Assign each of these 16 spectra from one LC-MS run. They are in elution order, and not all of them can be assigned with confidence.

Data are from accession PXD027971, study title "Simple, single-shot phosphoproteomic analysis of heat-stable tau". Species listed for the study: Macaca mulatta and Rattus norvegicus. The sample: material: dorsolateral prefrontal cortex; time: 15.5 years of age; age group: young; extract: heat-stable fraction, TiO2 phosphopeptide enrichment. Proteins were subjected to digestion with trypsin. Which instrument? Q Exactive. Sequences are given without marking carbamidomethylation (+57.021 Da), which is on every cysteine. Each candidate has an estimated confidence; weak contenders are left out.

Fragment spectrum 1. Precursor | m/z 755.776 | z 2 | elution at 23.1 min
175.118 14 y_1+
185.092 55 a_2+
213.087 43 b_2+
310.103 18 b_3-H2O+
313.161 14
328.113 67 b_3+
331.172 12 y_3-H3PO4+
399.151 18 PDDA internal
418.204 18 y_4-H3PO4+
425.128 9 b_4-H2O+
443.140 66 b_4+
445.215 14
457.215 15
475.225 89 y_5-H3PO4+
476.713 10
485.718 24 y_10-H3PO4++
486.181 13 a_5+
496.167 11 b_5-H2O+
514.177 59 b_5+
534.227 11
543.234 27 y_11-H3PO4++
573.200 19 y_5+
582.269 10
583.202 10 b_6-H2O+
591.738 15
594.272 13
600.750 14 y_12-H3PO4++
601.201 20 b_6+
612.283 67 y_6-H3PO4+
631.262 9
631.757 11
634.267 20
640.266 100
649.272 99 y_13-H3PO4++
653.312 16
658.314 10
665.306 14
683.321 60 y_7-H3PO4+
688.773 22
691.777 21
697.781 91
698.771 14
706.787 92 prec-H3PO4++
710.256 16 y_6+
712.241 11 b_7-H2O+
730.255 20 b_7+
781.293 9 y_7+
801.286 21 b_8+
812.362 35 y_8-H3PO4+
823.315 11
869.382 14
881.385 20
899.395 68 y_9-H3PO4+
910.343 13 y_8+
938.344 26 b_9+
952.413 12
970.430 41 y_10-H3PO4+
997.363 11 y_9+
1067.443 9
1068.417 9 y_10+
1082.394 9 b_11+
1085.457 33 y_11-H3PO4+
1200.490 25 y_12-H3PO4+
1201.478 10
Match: DPDDASEAHGSSS(ph)R - medium, 65%; or DPDDASEAHGSS(ph)SR - very low, 30%

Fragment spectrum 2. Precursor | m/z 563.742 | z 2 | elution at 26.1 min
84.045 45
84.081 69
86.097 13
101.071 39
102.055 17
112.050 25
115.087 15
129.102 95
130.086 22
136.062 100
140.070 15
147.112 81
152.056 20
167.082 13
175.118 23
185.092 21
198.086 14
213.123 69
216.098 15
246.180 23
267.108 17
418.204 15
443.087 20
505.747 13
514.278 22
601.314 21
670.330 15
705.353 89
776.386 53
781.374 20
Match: no confident match

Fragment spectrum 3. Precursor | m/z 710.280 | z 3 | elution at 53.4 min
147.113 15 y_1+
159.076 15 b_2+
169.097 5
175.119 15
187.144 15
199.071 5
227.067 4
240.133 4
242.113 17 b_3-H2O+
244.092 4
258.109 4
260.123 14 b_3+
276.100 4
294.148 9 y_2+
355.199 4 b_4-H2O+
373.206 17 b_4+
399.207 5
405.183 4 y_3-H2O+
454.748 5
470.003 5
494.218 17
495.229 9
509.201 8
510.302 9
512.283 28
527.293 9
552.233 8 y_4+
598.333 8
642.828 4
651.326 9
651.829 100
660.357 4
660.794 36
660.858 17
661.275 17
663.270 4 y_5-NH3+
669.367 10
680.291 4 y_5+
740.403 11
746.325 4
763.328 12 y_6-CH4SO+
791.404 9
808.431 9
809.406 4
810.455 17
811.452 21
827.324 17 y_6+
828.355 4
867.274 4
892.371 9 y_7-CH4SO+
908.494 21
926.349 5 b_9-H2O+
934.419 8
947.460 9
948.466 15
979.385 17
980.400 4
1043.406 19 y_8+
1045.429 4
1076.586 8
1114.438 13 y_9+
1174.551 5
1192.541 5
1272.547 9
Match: SATLSS(ph)TESAASEM(ox)QEEM(ox)K - low, 40%; or SATLSST(ph)ESAASEM(ox)QEEM(ox)K - very low, 25%; or SATLSSTES(ph)AASEM(ox)QEEM(ox)K - very low, 15%; or SATLS(ph)STESAASEM(ox)QEEM(ox)K - very low, 15%

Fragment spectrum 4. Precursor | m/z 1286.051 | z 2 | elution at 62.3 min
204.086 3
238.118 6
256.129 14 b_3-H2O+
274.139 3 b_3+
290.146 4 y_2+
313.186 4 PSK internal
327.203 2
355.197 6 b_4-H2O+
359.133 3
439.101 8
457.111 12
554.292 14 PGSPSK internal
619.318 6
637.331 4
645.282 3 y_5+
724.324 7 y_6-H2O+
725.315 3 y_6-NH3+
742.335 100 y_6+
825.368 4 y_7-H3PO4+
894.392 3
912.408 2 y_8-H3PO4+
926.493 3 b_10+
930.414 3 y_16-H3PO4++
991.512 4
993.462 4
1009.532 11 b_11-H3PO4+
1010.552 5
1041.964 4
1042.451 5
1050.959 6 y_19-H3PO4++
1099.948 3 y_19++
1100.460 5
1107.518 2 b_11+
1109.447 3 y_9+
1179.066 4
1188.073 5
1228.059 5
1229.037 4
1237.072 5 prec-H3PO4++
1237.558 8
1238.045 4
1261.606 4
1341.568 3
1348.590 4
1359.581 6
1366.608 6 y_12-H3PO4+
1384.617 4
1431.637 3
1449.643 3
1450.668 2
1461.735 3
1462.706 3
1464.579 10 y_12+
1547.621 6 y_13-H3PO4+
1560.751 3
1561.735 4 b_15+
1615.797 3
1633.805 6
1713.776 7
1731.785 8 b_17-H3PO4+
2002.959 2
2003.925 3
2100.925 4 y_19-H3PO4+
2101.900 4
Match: ATTVPGSPSKT(ph)PEEVST(ph)PPEEDR - fairly high, 95%

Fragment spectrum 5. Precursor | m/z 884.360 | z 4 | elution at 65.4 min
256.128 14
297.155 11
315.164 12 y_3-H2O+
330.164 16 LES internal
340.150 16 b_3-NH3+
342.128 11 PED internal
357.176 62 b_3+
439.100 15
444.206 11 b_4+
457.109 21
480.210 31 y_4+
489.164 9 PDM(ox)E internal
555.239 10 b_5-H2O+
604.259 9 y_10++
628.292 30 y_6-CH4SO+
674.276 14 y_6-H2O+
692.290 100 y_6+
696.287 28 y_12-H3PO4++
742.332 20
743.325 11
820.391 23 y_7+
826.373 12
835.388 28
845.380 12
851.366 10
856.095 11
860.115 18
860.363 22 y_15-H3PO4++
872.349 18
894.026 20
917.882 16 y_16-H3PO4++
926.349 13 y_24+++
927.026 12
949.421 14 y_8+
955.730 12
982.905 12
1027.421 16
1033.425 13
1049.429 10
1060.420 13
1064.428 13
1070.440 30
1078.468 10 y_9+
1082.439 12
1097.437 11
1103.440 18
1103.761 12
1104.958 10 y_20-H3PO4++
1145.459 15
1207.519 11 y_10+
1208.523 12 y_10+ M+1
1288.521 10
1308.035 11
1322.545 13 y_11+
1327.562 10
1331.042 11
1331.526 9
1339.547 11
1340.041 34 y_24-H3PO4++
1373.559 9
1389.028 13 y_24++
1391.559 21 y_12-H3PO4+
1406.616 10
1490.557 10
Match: NLESEGKPEDEGSTEDEAKS(ph)DEEEKPDM(ox)EGK - fairly high, 90%

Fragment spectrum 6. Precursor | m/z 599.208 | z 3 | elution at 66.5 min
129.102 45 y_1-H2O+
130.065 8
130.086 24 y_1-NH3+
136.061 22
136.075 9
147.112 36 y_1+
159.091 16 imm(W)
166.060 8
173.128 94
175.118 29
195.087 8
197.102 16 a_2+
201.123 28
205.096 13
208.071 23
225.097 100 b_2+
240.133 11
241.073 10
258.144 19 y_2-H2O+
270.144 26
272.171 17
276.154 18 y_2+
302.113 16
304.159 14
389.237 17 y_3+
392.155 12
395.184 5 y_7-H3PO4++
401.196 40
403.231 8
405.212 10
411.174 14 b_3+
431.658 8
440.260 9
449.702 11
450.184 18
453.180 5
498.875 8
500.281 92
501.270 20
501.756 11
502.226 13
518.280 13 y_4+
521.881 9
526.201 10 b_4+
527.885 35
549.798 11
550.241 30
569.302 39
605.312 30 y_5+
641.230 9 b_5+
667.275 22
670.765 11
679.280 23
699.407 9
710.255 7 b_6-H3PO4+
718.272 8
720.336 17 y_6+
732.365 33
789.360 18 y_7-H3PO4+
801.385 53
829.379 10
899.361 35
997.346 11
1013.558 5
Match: SHWDDS(ph)TS(ph)DSELEK - fairly high, 85%; or SHWDDST(ph)S(ph)DSELEK - very low, 10%

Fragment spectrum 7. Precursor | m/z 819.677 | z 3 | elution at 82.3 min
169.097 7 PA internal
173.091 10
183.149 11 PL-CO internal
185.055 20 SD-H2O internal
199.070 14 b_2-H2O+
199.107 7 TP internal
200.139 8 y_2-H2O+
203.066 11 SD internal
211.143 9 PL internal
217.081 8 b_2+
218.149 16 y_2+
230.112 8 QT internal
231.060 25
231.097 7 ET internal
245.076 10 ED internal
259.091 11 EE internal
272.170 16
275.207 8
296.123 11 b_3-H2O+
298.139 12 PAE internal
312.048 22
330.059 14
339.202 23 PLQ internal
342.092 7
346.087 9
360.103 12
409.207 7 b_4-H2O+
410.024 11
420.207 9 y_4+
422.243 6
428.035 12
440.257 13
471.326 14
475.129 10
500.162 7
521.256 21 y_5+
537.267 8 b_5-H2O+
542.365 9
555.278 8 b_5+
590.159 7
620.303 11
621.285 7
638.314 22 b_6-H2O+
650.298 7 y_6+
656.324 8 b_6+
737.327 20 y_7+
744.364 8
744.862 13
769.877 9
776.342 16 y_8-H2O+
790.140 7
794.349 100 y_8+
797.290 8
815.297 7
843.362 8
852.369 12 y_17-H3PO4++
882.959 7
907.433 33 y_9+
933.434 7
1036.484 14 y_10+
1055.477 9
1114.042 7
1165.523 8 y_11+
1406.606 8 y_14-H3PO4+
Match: ESPLQTPAEDGS(ph)EELGSETSDAK - fairly high, 95%

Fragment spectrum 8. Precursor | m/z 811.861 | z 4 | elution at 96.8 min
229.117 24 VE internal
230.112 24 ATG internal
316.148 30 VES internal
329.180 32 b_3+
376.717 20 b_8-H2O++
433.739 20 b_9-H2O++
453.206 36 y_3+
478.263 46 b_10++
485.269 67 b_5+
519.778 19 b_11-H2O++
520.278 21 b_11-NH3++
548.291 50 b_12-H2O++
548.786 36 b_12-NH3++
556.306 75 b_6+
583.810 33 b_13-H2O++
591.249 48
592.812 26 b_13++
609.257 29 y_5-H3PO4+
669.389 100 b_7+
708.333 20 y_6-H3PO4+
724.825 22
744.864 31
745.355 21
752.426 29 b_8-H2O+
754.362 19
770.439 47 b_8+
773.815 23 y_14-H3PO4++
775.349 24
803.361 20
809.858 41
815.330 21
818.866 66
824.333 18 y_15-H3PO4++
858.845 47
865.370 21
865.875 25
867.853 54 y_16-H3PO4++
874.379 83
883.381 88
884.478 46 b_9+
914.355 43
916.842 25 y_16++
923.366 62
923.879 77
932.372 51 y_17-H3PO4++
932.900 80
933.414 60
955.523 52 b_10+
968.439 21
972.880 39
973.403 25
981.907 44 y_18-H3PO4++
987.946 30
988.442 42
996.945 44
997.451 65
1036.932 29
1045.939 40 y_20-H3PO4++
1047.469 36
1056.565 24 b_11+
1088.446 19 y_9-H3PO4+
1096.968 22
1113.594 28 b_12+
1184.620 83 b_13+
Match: KAEGVALTNATGAVESTSQAGDRGS(ph)VS(ph)SYDR - low, 40%; or KAEGVALTNATGAVESTSQAGDRGS(ph)VSS(ph)YDR - very low, 30%; or KAEGVALTNATGAVESTS(ph)QAGDRGSVS(ph)SYDR - very low, 15%; or KAEGVALTNATGAVESTS(ph)QAGDRGSVSS(ph)YDR - very low, 10%

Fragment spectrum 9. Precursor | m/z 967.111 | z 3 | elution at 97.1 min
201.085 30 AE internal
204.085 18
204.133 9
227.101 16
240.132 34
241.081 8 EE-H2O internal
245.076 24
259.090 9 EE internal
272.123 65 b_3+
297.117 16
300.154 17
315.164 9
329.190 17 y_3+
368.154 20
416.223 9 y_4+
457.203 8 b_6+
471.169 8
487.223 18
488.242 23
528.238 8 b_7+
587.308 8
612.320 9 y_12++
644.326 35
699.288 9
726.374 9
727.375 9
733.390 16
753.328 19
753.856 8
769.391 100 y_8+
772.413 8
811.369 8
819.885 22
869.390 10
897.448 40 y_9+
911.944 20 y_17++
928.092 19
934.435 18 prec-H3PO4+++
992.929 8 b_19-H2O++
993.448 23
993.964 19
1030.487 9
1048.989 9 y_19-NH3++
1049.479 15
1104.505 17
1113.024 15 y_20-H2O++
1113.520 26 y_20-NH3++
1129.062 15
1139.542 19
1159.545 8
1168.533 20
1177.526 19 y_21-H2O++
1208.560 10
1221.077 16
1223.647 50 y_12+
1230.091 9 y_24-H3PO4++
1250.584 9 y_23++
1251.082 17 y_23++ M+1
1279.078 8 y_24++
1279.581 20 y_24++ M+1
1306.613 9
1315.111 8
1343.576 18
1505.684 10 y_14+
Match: AAEAGGAEEQYGFLTT(ph)PTKQPGAQSPGR - medium, 70%; or AAEAGGAEEQYGFLT(ph)TPTKQPGAQSPGR - very low, 20%

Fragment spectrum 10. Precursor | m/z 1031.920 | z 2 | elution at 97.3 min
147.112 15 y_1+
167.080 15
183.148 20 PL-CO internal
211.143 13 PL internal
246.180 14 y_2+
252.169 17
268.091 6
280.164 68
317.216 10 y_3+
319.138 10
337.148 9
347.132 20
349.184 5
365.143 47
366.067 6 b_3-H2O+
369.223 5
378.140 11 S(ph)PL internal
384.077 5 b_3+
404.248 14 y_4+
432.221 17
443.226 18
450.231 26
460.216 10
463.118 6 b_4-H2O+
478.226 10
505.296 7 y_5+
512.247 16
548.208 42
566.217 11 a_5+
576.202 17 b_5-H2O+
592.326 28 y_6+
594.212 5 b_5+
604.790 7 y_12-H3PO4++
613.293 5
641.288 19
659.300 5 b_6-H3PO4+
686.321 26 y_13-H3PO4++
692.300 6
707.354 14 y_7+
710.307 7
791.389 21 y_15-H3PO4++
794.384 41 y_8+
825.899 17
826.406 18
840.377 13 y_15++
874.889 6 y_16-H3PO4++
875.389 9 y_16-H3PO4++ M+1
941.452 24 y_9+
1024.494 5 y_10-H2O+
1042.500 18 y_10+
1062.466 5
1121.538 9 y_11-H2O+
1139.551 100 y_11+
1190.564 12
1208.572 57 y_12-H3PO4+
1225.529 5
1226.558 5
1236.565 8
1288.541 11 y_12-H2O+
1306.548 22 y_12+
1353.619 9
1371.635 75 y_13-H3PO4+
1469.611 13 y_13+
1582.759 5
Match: ESS(ph)PLYS(ph)PTFSDSTSAVK - fairly high, 95%; or ES(ph)SPLYS(ph)PTFSDSTSAVK - very low, 5%

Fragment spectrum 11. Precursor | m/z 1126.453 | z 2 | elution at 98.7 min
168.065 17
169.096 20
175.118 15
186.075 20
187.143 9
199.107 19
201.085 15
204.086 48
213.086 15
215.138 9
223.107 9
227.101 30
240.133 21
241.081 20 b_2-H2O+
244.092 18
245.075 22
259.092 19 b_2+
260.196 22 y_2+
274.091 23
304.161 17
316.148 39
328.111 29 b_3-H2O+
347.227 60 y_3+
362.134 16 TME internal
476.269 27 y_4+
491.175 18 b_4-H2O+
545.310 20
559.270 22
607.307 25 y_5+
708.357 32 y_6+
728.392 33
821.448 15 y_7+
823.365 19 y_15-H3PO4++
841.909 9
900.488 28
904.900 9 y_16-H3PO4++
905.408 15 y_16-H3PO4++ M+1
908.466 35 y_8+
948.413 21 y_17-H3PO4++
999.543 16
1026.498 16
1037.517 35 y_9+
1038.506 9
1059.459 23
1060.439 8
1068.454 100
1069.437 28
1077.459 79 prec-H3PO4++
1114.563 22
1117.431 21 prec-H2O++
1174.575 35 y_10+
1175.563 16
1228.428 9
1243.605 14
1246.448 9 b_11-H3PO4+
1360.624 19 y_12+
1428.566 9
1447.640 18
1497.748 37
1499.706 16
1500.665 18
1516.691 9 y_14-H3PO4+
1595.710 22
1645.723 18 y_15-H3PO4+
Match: EESYES(ph)SGEHESLTMESLK - low, 60%; or EESYESS(ph)GEHESLTMESLK - low, 40%

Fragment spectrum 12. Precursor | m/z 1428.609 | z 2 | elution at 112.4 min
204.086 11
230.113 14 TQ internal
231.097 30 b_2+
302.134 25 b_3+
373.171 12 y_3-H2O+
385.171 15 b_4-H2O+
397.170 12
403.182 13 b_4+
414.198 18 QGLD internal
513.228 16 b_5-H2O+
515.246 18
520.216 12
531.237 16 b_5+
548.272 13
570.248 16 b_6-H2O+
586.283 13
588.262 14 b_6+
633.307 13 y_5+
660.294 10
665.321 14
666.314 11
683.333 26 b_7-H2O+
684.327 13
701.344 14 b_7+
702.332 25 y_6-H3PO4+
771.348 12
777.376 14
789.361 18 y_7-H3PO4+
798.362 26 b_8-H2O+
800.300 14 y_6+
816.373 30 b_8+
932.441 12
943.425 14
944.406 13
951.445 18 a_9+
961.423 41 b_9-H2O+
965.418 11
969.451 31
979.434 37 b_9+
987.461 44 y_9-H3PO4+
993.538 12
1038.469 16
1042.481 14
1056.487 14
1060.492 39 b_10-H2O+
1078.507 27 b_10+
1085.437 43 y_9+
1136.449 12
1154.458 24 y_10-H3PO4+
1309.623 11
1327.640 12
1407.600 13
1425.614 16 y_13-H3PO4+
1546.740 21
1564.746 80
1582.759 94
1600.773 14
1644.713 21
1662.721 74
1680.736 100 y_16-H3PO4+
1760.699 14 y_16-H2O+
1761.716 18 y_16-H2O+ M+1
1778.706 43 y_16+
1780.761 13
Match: TEATQGLDYVPSAGTIS(ph)PTSS(ph)LEEDK - fairly high, 90%

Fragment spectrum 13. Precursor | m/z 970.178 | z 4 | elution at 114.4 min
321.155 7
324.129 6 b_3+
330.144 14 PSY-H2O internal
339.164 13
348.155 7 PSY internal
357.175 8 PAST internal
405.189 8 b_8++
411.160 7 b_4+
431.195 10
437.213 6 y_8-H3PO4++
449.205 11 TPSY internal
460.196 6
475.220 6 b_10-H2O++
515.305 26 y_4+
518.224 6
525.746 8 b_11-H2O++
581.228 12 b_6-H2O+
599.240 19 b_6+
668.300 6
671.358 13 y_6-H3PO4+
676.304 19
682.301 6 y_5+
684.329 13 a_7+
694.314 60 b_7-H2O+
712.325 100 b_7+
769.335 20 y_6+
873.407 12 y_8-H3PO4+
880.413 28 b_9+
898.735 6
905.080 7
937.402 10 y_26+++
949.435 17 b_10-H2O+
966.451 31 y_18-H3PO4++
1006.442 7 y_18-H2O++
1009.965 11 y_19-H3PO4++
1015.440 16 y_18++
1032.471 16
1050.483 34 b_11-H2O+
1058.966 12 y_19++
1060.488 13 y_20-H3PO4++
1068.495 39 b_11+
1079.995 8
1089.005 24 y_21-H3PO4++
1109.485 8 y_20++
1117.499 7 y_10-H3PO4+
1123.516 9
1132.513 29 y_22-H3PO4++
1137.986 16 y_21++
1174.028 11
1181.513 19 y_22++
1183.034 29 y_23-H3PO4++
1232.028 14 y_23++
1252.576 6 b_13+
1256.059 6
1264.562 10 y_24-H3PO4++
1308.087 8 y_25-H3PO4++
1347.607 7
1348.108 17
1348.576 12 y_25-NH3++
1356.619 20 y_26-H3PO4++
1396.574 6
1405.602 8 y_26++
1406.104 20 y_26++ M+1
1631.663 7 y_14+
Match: GEHSSTLPASTPSYTSGTSPTSLSSLEEDSDSS(ph)PSRR - fairly high, 90%

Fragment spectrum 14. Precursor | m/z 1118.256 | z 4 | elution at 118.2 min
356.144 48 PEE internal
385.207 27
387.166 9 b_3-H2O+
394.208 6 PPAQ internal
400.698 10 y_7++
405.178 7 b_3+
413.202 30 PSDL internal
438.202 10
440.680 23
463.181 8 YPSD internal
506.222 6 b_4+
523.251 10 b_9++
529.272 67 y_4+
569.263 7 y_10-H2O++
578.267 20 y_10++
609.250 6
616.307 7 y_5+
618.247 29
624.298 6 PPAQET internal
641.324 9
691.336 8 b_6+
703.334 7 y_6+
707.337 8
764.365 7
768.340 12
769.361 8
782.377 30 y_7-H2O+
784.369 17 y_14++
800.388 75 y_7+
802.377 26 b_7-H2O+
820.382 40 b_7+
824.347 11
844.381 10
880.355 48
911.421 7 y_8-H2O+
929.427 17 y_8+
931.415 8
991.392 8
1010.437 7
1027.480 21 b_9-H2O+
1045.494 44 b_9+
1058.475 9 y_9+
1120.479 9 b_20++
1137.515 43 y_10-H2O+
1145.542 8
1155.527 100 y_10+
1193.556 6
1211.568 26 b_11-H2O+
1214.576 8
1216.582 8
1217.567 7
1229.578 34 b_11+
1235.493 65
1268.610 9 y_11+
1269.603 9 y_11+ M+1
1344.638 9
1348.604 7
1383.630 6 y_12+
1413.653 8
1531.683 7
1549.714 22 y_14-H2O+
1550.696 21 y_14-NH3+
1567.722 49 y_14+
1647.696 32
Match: EFQTGKEPQPSPPAQETGYS(ph)TLAQSYPSDLPEEPSSPQER - very low, 30%; or EFQTGKEPQPSPPAQET(ph)GYSTLAQSYPSDLPEEPSSPQER - very low, 25%; or EFQTGKEPQPS(ph)PPAQETGYSTLAQSYPSDLPEEPSSPQER - very low, 10%; or EFQTGKEPQPSPPAQETGYST(ph)LAQSYPSDLPEEPSSPQER - very low, 10%

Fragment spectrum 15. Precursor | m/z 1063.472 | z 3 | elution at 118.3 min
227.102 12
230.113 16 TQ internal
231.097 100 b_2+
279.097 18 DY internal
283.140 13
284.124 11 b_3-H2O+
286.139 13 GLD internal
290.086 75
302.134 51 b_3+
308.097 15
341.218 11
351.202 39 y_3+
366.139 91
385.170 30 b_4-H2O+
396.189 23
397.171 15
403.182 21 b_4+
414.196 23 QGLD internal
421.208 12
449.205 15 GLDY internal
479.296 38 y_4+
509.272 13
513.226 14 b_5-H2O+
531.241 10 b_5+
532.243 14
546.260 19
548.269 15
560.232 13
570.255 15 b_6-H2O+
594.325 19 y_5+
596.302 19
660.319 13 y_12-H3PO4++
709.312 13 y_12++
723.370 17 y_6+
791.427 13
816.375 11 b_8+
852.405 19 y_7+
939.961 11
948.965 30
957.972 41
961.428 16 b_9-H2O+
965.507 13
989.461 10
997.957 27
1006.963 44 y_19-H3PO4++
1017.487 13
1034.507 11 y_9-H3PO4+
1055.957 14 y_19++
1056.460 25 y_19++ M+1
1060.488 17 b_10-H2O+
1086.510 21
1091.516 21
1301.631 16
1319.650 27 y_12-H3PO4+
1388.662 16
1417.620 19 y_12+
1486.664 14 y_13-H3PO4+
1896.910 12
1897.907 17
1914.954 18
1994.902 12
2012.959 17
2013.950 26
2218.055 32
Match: TEATQGLDYVPSAGTIS(ph)PTSS(ph)LEEDKGFK - medium, 70%; or TEATQGLDYVPSAGTIS(ph)PTS(ph)SLEEDKGFK - very low, 15%; or TEATQGLDYVPSAGTIS(ph)PT(ph)SSLEEDKGFK - very low, 5%

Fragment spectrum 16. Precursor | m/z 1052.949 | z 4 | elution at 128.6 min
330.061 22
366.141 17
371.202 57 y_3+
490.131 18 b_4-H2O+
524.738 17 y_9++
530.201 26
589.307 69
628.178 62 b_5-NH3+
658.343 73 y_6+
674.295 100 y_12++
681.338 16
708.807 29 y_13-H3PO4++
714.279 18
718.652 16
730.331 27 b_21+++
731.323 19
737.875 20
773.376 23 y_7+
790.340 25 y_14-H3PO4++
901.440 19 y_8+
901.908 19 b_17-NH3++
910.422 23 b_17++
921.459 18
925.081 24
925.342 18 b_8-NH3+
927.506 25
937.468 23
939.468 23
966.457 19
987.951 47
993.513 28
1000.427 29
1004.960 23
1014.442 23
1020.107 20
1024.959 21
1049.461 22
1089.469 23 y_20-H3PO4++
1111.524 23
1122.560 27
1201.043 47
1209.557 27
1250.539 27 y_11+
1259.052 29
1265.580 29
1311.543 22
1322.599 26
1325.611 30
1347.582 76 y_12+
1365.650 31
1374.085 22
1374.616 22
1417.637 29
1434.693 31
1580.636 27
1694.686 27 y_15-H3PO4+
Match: QS(ph)PDHPTVGAGVLHITENGPTEVDYS(ph)PSDM(ox)QDSSLSHK - fairly high, 85%